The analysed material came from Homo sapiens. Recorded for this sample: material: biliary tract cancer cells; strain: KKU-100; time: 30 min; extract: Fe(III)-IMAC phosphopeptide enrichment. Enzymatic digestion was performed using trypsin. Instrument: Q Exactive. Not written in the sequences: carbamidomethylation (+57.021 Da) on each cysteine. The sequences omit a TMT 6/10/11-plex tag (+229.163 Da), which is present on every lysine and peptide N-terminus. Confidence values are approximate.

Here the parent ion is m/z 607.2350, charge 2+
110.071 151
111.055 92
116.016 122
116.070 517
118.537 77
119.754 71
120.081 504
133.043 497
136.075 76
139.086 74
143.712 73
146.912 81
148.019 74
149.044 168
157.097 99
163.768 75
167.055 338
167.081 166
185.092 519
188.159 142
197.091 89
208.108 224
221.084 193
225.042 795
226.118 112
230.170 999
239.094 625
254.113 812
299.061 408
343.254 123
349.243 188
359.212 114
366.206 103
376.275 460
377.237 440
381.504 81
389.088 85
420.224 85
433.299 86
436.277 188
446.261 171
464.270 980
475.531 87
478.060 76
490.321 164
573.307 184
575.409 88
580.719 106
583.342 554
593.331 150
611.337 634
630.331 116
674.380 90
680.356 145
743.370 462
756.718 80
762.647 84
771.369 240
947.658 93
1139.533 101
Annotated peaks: 230.170 is cleaved tag | 464.270 is b2 | 611.337 is b3 | 583.342 is a3 | 185.092 is y2-H3PO4 | 116.070 is y1 | 120.081 is immonium F | 133.043 is immonium C(cam) | 743.370 is a4 | 377.237 is b1 | 771.369 is b4 | 349.243 is a1 | 436.277 is a2 | 446.261 is b2-H2O | 593.331 is b3-H2O
Sequence: FSFCCS[Phospho]P (99%)
Mods: phosphorylation on S6; Theoretical neutral mass: 1212.4548 Da; Share of listed intensity explained: 48%; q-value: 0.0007; Protein: Sequestosome-1 (SQSTM1, Q13501); Position in protein: 23-29; Measured neutral mass: 1212.455 Da; Specificity: one end was not made by the enzyme; Residues whose order the peaks leave open: C5-S6